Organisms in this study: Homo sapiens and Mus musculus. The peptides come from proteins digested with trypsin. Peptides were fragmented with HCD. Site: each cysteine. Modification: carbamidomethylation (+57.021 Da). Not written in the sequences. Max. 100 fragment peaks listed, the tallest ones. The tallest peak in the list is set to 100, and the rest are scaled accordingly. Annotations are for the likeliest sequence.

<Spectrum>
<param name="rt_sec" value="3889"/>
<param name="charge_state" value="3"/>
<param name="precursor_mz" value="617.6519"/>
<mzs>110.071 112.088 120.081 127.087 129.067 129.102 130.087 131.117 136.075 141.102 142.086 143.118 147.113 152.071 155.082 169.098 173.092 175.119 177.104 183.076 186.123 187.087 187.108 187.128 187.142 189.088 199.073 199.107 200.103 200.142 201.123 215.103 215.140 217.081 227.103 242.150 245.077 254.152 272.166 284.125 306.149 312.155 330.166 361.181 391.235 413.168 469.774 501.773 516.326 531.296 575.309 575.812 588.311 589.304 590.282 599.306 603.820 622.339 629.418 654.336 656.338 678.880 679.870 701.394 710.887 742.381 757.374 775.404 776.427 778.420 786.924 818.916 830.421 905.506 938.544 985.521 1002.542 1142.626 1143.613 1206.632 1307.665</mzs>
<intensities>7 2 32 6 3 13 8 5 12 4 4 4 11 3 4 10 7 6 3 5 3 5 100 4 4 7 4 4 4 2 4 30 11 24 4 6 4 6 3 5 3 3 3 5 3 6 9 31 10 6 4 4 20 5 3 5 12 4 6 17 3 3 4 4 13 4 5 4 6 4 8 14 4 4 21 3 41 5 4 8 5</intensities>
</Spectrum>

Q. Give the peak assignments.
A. 112.09 immonium R-NH3; 120.08 immonium F; 129.10 y1-H2O+; 130.09 y1-NH3+; 147.11 y1+; 187.11 a2+; 189.09 internal SE-CO; 199.07 internal SE-H2O; 199.11 internal PE-CO; 215.10 b2+; 215.14 internal LT; 217.08 internal SE; 227.10 internal PE; 284.13 b3-H2O+; 312.16 internal SEL-H2O; 330.17 internal SEL; 413.17 b4-H2O+; 469.77 y9-CH4SO++; 501.77 y9++; 516.33 y5+; 575.31 y10++; 575.81 y10++ isotope; 603.82 y11++; 629.42 y6+; 654.34 y12++; 710.89 y13++; 775.40 y14++; 786.92 y15-CH4SO++; 818.92 y15++; 938.54 y9-CH4SO+; 985.52 y9-NH3+; 1002.54 y9+; 1206.63 y11+; 1307.67 y12+

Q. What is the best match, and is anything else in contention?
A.
1. DVSELTGFPEM(+15.99)LGGRVK [90%]

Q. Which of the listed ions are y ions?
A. y1, y5, y6, y9, y10, y11, y12, y13, y14 and y15.

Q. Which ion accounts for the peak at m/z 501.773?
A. The ion y9++ gives the peak at m/z 501.773; it corresponds to the last 9 residues (PEMLGGRVK), charge 2+.

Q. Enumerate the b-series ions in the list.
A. b2.